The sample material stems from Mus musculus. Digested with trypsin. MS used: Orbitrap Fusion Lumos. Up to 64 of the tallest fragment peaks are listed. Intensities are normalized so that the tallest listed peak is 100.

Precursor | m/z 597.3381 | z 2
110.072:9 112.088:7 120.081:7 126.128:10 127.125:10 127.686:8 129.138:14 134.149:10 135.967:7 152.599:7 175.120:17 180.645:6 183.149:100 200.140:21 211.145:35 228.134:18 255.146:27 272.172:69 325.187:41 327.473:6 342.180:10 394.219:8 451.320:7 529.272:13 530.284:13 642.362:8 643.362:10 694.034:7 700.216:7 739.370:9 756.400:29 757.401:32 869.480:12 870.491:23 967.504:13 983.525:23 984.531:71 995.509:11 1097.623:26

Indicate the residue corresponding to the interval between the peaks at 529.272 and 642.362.
Here the gap is 113.090, a match for leucine or isoleucine (L/I) with its residue mass of 113.084.

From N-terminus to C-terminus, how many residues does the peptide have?
10 residues.

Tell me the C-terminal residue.
R, arginine.

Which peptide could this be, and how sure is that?
PLNINIQEPR
Confidence: 99%
Close rivals: nothing close

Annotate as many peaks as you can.
112.088 (immonium R-NH3), 175.120 (y1), 183.149 (a2), 200.140 (int. LN-CO), 211.145 (b2), 228.134 (int. LN), 255.146 (y2-NH3), 272.172 (y2), 325.187 (b3), 342.180 (int. NIN), 529.272 (y4), 642.362 (y5), 739.370 (y6-NH3), 756.400 (y6), 869.480 (y7), 983.525 (y8)

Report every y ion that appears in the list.
y1, y2, y4, y5, y6, y7 and y8.